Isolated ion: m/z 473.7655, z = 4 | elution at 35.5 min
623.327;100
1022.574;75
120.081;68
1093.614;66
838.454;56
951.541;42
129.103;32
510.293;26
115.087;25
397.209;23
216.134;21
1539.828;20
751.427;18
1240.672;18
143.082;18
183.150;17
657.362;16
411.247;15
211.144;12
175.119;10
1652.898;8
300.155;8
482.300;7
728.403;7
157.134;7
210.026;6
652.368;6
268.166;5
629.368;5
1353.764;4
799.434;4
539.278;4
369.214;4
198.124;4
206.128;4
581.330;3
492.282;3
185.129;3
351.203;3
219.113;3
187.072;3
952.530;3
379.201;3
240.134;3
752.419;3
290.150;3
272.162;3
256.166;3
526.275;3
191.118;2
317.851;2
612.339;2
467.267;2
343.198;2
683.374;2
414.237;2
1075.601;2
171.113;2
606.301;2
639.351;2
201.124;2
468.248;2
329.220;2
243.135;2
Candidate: AAPLGELFAALSKPDVHR
ID confidence: very high, 99%
Next best: n/a
Modified residues: none
Molecular formula: C86H138N24O24
Matched intensity: 90%
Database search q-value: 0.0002
Taxon: Acanthamoeba castellanii
Peak assignments: 175.119 = y1 +R | 411.247 = y3 +VH | 206.128 = y3^2+ | 526.275 = y4 +D | 623.327 = y5 +P | 751.427 = y6 +K | 838.454 = y7 +S | 951.541 = y8 +L | 317.851 = y8^3+ | 1022.574 = y9 +A | 1093.614 = y10 +A | 1240.672 = y11 +F | 414.237 = y11^3+ | 1353.764 = y12 +L | 1539.828 = y14 +GE | 1652.898 = y15 +L | 143.082 = b2 +AA | 240.134 = b3 +P | 539.278 = b6 +LGE | 652.368 = b7 +L | 799.434 = b8 +F | 606.301 = y5-NH3 | 467.267 = y8-H2O^2+ | 1075.601 = y10-H2O | 612.339 = y11-NH3^2+ | 115.087 = a2 | 157.134 = int. AL-CO | 171.113 = int. LG | 183.150 = int. PL-CO | 185.129 = int. AL | 187.072 = int. GE | 191.118 = int. FA-CO | 198.124 = int. SK-H2O | 201.124 = int. LS | 211.144 = int. PL | 216.134 = int. SK | 219.113 = int. FA | 243.135 = int. EL | 256.166 = int. AAL | 268.166 = int. PLG | 272.162 = int. ALS | 290.150 = int. FAA | 300.155 = int. LGE | 329.220 = int. LSK | 343.198 = int. AALS | 397.209 = int. PLGE | 510.293 = int. PLGEL | 657.362 = int. PLGELF | 120.081 = imm. F

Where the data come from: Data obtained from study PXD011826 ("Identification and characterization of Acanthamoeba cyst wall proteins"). Sampled organism(s): Acanthamoeba castellanii str. Neff. Sample conditions: strain: Neff; material: purified mature cyst walls. Proteins were proteolysed with trypsin.